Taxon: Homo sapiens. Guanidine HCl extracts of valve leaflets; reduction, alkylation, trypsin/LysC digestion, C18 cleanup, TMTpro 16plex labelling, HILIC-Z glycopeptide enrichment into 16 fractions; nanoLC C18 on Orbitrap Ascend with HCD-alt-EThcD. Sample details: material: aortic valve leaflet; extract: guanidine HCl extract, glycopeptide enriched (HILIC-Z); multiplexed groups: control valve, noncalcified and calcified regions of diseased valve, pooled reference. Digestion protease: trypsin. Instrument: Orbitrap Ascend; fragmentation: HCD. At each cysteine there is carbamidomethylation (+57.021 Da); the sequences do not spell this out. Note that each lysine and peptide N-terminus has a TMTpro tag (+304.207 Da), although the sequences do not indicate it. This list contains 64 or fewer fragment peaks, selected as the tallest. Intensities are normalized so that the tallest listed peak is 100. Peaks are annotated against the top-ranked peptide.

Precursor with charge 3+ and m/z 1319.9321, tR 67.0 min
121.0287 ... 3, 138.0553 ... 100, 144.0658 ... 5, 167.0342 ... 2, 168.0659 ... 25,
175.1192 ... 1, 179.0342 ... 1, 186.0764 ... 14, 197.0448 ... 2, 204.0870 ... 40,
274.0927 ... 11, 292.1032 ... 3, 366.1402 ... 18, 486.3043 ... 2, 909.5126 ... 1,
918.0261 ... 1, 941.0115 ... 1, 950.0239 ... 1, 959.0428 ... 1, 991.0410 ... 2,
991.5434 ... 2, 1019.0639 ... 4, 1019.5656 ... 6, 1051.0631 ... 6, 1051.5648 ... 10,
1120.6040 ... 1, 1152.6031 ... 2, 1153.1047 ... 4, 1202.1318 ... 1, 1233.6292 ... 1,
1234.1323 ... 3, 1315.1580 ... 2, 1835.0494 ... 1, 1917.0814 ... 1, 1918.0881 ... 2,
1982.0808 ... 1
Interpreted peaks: 175.1192 = y1 | 486.3043 = y4 | 1152.6031 = b8 | 138.0553 = HexNAc fragment | 144.0658 = HexNAc fragment | 168.0659 = HexNAc-2H2O | 186.0764 = HexNAc-H2O | 204.0870 = HexNAc | 274.0927 = NeuAc-H2O | 292.1032 = NeuAc | 366.1402 = HexHexNAc | 1051.0631 = Y1²⁺ | 1233.6292 = Y3²⁺ | 1051.5648 = Y1²⁺ isotope | 1234.1323 = Y3²⁺ isotope
Top hit: M(+15.99)IENGSLSFLPTLR with an N-glycan of about 2060 Da, composition not settled [90%]